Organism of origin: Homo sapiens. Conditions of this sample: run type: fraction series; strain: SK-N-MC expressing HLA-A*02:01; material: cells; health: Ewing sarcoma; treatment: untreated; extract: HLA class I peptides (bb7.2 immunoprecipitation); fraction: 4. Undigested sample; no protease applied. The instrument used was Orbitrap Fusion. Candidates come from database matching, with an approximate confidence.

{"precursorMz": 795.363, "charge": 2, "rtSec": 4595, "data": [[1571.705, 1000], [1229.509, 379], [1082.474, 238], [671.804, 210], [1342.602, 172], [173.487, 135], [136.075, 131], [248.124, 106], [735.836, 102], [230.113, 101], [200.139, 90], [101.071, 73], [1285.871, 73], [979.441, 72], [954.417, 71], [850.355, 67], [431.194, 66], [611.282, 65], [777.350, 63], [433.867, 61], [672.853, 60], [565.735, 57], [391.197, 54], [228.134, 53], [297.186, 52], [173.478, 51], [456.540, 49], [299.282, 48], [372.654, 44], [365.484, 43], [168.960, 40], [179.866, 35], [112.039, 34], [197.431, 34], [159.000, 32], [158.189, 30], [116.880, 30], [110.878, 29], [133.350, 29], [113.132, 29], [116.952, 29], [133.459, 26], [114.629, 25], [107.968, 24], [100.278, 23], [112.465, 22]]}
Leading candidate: QVYGYDDLQM(+15.99)LQT (99%)
PTMs: oxidation on M10; Elemental formula: C69H104N16O25S; Bonds covered: 7 of 12; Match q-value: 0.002; Source protein: Ubiquitin-associated protein 2-like (UBAP2L, Q14157); Taxon: Homo sapiens
Fragment assignments: 248.124: y(2), 979.441: y(8), 228.134: b(2), 391.197: b(3), 611.282: b(5), 954.417: b(8), 1082.474: b(9), 1229.509: b(10), 1342.602: b(11), 230.113: y(2)-H2O, 431.194: b(4)-NH3, 101.071: a(1), 200.139: a(2), 136.075: imm. Y